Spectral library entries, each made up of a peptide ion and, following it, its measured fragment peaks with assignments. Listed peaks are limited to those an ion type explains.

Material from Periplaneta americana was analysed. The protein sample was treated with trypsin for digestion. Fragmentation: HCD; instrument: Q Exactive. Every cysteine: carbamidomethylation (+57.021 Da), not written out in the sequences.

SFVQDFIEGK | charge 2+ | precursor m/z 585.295
1. {120.081, 16} [imm(F)]
2. {204.134, 16} [y2]
3. {207.114, 100} [a2]
4. {235.109, 55} [b2]
5. {315.166, 15} [y3-H2O]
6. {333.177, 10} [y3]
7. {593.325, 12} [y5]
8. {708.348, 28} [y6]
9. {819.383, 12} [y7-NH3]
10. {836.411, 27} [y7]
11. {935.486, 15} [y8]
P(correct): 99%

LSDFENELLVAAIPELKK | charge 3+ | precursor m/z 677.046
1. {102.055, 4} [imm(E)]
2. {120.081, 10} [imm(F)]
3. {129.102, 9} [y1-H2O]
4. {147.113, 4} [y1]
5. {171.112, 5} [int(VA)]
6. {173.129, 28} [a2]
7. {201.124, 19} [b2]
8. {227.102, 10} [int(PE)]
9. {235.108, 7} [int(DF-CO)]
10. {242.150, 5} [int(VAA)]
11. {242.186, 8} [int(LK)]
12. {244.094, 8} [int(EN)]
13. {263.103, 6} [int(DF)]
14. {275.207, 9} [y2]
15. {298.140, 9} [b3-H2O]
16. {307.697, 5} [y5^2]
17. {316.150, 8} [b3]
18. {340.187, 17} [int(IPE)]
19. {357.177, 10} [int(NEL)]
20. {373.134, 4} [int(ENE)]
21. {388.292, 12} [y3]
22. {391.162, 3} [int(FEN)]
23. {468.284, 18} [int(PELK)]
24. {470.264, 4} [int(NELL)]
25. {486.220, 3} [int(ENEL)]
26. {520.205, 4} [int(FENE)]
27. {596.378, 4} [y5-H2O]
28. {614.388, 100} [y5]
29. {727.471, 20} [y6]
30. {798.509, 34} [y7]
31. {817.330, 5} [b7-H2O]
32. {818.320, 11} [b7-NH3]
33. {835.345, 19} [b7]
34. {869.546, 65} [y8]
35. {930.422, 6} [b8-H2O]
36. {931.410, 11} [b8-NH3]
37. {948.431, 18} [b8]
38. {958.529, 4} [y17^2]
39. {968.614, 47} [y9]
40. {1043.502, 3} [b9-H2O]
41. {1044.489, 4} [b9-NH3]
42. {1061.516, 12} [b9]
43. {1081.700, 26} [y10]
44. {1194.786, 9} [y11]
P(correct): 99%

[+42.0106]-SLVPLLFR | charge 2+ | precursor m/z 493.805
1. {175.120, 3} [y1]
2. {183.150, 3} [int(PL-CO)]
3. {211.145, 8} [int(PL)]
4. {225.124, 31} [b2-H2O]
5. {243.134, 24} [b2]
6. {314.208, 3} [a3]
7. {323.209, 13} [y5^2]
8. {342.204, 2} [b3]
9. {435.270, 5} [y3]
10. {548.355, 9} [y4]
11. {628.383, 4} [y5-NH3]
12. {645.409, 100} [y5]
13. {744.473, 3} [y6]
P(correct): 99%

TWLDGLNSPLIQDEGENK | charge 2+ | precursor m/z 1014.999
1. {129.102, 7} [y1-H2O]
2. {147.113, 5} [y1]
3. {159.092, 7} [imm(W)]
4. {202.082, 4} [int(NS)]
5. {229.118, 4} [int(LD)]
6. {260.140, 50} [a2]
7. {261.155, 14} [y2]
8. {270.124, 4} [b2-H2O]
9. {286.139, 9} [int(LDG)]
10. {288.134, 100} [b2]
11. {372.187, 5} [y3-H2O]
12. {401.220, 10} [b3]
13. {415.197, 6} [int(WLD)]
14. {447.219, 21} [y4]
15. {452.286, 4} [int(PLIQ)]
16. {516.245, 9} [b4]
17. {545.269, 4} [a5]
18. {555.258, 15} [b5-H2O]
19. {558.252, 4} [y5-H2O]
20. {567.315, 4} [int(PLIQD)]
21. {573.265, 9} [b5]
22. {576.263, 18} [y5]
23. {658.359, 9} [a6]
24. {668.343, 11} [b6-H2O]
25. {686.345, 6} [b6]
26. {691.290, 27} [y6]
27. {782.376, 6} [b7-H2O]
28. {783.364, 5} [b7-NH3]
29. {800.393, 4} [b7]
30. {801.333, 8} [y7-H2O]
31. {802.323, 19} [y7-NH3]
32. {819.349, 33} [y7]
33. {869.411, 4} [b8-H2O]
34. {887.432, 7} [b8]
35. {932.435, 22} [y8]
36. {1045.509, 4} [y9]
37. {1142.571, 70} [y10]
38. {1211.580, 4} [y11-H2O]
39. {1229.602, 38} [y11]
40. {1326.620, 12} [y12-NH3]
41. {1343.645, 40} [y12]
42. {1456.720, 7} [y13]
43. {1513.753, 15} [y14]
44. {1628.779, 16} [y15]
45. {1741.871, 8} [y16]
P(correct): 99%

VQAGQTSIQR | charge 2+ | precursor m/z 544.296
1. {175.119, 7} [y1]
2. {211.108, 24} [b2-NH3]
3. {228.134, 45} [b2]
4. {299.171, 7} [b3]
5. {485.754, 15} [y9-H2O^2]
6. {604.339, 20} [y5]
7. {732.396, 5} [y6]
8. {789.425, 35} [y7]
9. {860.458, 100} [y8]
10. {971.484, 6} [y9-NH3]
P(correct): 99%